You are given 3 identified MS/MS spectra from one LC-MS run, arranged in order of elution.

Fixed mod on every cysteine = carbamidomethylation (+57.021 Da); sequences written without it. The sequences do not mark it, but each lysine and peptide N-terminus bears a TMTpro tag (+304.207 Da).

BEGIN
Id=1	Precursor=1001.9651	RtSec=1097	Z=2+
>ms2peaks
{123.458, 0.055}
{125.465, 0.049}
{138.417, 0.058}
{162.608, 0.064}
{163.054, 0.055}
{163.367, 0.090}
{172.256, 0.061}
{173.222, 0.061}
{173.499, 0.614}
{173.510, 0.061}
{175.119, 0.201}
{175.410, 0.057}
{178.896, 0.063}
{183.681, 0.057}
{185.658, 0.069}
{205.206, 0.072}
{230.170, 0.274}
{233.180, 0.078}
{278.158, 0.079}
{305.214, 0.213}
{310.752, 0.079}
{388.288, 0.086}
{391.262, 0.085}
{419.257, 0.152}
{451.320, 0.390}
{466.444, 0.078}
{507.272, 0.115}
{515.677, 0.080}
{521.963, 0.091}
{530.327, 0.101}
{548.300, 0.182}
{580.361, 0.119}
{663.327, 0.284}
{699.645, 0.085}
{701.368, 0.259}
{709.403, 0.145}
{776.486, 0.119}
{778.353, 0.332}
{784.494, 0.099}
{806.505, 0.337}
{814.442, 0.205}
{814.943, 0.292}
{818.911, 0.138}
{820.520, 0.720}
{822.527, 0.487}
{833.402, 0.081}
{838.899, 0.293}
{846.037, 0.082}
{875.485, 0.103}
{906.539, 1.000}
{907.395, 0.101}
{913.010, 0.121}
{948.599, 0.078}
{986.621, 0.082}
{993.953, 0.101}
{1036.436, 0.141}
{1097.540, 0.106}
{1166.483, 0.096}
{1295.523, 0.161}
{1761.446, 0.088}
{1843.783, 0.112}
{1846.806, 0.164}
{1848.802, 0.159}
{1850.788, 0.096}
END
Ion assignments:
451.320 y1
580.361 y2
709.403 y3
419.257 b1
548.300 b2
663.327 b3
778.353 b4
907.395 b5
1036.436 b6
391.262 a1
305.214 whole tag
Peptide call: NEDDEEEEEEK - 98%
Precursor error: +0.4 ppm
Share of listed intensity explained: 20%
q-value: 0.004
Residues the ladder does not order: none

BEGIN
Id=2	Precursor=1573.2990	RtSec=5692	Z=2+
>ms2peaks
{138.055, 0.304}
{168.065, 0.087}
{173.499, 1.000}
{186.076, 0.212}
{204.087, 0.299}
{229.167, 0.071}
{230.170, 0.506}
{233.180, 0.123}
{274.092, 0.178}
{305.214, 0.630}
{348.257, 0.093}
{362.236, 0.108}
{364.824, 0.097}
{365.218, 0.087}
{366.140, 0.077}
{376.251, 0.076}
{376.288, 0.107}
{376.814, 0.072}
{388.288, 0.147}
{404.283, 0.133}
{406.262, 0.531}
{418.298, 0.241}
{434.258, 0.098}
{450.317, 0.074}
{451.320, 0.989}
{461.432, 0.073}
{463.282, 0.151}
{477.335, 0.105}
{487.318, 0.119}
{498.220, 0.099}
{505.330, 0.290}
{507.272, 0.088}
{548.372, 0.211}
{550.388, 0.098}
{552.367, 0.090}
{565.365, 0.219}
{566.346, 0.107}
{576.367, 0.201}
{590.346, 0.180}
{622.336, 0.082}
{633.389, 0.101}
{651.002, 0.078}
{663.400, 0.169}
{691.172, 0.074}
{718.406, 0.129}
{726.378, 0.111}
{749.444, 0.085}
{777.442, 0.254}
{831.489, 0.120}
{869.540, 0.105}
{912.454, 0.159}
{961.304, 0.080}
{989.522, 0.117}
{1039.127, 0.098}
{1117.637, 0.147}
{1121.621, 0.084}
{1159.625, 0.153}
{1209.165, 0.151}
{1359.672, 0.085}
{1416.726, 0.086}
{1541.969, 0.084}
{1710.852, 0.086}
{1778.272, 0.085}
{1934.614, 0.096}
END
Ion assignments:
451.320 y1
566.346 y2
726.378 y3
912.454 y4
1359.672 y8
406.262 b1
463.282 b2
576.367 b3
663.400 b4
777.442 b5
989.522 b7
1159.625 b9
548.372 a3
749.444 a5
305.214 whole tag
Peptide call: TGLSNPDGLAVDWVGGNLYWCDK - 99%
Precursor error: -0.0 ppm
Share of listed intensity explained: 35%
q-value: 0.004
Residues the ladder does not order: P6-D7, G8-L9, A10-G15, G16-Y19

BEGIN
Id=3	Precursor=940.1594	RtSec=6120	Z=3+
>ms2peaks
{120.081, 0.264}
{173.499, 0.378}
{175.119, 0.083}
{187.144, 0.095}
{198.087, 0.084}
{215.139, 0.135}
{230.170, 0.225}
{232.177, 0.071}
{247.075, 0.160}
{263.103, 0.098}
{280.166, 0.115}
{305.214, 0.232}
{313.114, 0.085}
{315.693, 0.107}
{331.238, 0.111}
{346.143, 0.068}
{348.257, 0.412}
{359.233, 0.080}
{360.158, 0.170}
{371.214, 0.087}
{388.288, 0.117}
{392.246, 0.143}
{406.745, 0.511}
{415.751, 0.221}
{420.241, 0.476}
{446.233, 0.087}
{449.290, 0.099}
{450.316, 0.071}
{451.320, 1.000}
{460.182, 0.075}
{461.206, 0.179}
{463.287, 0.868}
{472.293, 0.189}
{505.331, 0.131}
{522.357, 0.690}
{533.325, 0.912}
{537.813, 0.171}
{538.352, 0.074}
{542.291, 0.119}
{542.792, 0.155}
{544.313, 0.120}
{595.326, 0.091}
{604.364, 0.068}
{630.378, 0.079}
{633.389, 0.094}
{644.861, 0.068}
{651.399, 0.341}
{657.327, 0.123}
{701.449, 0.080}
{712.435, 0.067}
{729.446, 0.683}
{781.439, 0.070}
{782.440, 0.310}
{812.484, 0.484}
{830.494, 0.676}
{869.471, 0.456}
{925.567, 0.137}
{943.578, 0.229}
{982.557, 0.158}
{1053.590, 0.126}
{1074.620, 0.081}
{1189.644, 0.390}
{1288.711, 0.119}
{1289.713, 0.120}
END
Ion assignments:
451.320 y1
522.357 y2
651.399 y3
782.440 y4
869.471 y5
982.557 y6
1053.590 y7
420.241 b1
533.325 b2
630.378 b3
729.446 b4
830.494 b5
943.578 b6
1074.620 b7
1189.644 b8
1288.711 b9
633.389 y3-H2O
812.484 b5-H2O
925.567 b6-H2O
392.246 a1
505.331 a2
701.449 a4
187.144 TI-CO internal
215.139 TI internal
247.075 MD internal
263.103 FD internal
346.143 MDV internal
360.158 IMD internal
461.206 TIMD internal
657.327 PVTIMD internal
120.081 imm. F
305.214 whole tag
1289.713 b9 13C
Peptide call: DIPVTIMDVFDQSALSMEAK - 90%
Precursor error: -8.0 ppm
Share of listed intensity explained: 65%
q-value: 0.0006
Residues the ladder does not order: F10-S13

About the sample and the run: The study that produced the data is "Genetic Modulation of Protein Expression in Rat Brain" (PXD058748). Organism of origin: Rattus norvegicus. Peptides were produced with trypsin as the protease. How were the spectra acquired? On Orbitrap Fusion, using HCD.